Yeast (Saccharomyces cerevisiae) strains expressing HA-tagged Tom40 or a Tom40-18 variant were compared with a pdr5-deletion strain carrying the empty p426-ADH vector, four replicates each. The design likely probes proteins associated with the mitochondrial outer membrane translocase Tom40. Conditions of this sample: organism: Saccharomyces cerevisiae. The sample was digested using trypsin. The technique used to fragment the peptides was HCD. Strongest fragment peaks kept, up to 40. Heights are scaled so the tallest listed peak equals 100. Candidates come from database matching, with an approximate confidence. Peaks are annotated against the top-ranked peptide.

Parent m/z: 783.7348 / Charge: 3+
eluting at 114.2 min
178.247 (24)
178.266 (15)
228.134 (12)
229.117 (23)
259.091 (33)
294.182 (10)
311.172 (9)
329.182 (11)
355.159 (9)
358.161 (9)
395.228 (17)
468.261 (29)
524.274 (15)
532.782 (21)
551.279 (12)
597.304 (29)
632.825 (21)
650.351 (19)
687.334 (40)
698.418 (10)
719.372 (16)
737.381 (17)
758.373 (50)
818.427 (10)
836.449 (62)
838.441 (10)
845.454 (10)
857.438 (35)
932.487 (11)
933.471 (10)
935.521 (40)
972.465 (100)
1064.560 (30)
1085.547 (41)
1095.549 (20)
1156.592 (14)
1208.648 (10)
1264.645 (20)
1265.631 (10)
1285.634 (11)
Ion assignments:
294.182 y2 +FK
395.228 y3 +T
524.274 y4 +E
687.334 y5 +Y
758.373 y6 +A
857.438 y7 +V
972.465 y8 +D
1085.547 y9 +I
1156.592 y10 +A
1285.634 y11 +E
551.279 b5
650.351 b6 +V
737.381 b7 +S
836.449 b8 +V
935.521 b9 +V
1064.560 b10 +E
1264.645 b12 +EA
719.372 b7-H2O
229.117 VE internal
259.091 EE internal
355.159 PEQ internal
358.161 VEE internal
Peptide matches: {"VPEQPVSVVEEAIDVAYETFK": "90%", "PVEQPVSVVEEAIDVAYETFK": "5%"}
Chemical formula: C107H165N23O36
Calculated monoisotopic mass: 2348.1788 Da
Mass error: +1.6 ppm
Matched intensity: 70%
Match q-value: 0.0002
Observed mass: 2348.183 Da
Order not fixed by the main ion series: V1-P5, F20-K21